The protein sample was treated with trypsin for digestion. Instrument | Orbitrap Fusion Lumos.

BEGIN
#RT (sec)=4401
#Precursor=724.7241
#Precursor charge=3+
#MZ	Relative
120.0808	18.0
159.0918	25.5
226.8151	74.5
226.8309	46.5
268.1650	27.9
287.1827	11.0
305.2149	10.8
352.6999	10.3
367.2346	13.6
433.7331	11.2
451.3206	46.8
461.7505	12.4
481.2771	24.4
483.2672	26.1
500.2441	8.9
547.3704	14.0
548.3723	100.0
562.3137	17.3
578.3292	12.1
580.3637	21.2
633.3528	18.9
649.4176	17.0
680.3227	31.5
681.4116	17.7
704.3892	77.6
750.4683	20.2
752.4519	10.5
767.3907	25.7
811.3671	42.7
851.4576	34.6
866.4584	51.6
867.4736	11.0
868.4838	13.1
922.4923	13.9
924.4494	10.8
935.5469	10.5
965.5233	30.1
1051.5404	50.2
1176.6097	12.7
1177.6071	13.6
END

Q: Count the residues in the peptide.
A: Peptide length = 15 residues.

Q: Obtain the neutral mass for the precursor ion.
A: The m/z less the proton mass (1.00728), all multiplied by 3, is 2171.150 Da.

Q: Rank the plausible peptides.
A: [TMTpro]-AADAAFAEWGQTTPK[TMTpro]
Match confidence: 0.99

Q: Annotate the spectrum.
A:
- imm. F, 120.0808
- imm. W, 159.0918
- whole tag, 305.2149
- y1, 451.3206
- y2, 548.3723
- b3, 562.3137
- b4, 633.3528
- y3, 649.4176
- b5, 704.3892
- y4, 750.4683
- b6, 851.4576
- b7, 922.4923
- y6, 935.5469
- b8, 1051.5404

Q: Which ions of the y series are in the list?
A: y1, y2, y3, y4 and y6.